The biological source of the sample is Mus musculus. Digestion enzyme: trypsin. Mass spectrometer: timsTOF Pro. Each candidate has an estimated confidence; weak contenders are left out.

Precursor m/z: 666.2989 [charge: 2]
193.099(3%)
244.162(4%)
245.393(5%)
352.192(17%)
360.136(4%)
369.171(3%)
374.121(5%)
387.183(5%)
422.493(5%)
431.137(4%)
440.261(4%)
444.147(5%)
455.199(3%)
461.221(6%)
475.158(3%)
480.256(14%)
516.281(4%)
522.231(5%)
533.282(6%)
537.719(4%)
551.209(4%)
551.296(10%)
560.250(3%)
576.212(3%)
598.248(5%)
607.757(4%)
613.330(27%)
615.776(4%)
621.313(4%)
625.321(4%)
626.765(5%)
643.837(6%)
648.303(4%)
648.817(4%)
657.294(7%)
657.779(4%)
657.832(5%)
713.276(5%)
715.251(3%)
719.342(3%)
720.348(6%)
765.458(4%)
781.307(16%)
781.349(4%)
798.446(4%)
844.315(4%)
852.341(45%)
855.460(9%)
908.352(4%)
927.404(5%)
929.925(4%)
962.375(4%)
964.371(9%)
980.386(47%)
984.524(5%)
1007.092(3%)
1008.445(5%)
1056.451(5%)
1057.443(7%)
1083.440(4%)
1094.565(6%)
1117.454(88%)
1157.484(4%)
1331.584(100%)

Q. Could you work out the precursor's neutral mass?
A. Result 1330.583 Da; calc: (m/z − 1.00728) × 2.

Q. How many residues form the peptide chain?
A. The peptide is 11 residues long.

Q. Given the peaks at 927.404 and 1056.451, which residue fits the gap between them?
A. The observed gap, 129.047, agrees with the residue mass of glutamate (E), 129.043.

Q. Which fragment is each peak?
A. 781.307 y6+, 852.341 y7+ +A, 980.386 y8+ +Q, 1117.454 y9+ +H, 615.776 y10++ +L, 352.192 b3+ +TLH, 480.256 b4+ +Q, 551.296 b5+ +A, 927.404 b8+ +C[+57.0215]TD, 1056.451 b9+ +E, 387.183 y3-H2O+, 962.375 y8-H2O+, 533.282 b5-H2O+, 455.199 b8-H2O++, 657.294 prec-H2O++, 657.779 prec-NH3++, 1331.584 prec+, 360.136 internal QAC[+57.0215], 374.121 internal DEE

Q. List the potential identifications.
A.
1. TLHQAC[+57.0215]TDEEK: 0.99

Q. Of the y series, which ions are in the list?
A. y6, y7, y8, y9 and y10.